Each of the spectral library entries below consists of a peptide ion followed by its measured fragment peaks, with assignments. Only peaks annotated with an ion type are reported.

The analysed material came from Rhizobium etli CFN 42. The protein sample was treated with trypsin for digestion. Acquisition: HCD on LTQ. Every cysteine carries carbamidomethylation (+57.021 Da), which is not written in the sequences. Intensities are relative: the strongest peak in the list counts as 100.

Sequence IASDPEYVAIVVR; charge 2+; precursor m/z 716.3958
157.134 24 a2
159.077 3 internal-AS
175.119 15 y1
185.129 34 b2
199.108 4 internal-PE-CO
227.103 12 internal-PE
256.094 3 internal-ASD-H2O
272.161 4 b3
274.104 3 internal-ASD
369.178 6 b4-H2O
373.257 7 y3
387.188 10 b4
390.167 7 internal-PEY
486.340 6 y4
523.307 30 y9^2
557.378 22 y5
656.447 21 y6
819.511 28 y7
948.553 12 y8
1045.607 100 y9
1160.633 12 y10
1247.666 36 y11
1318.703 12 y12
Est. probability: 0.99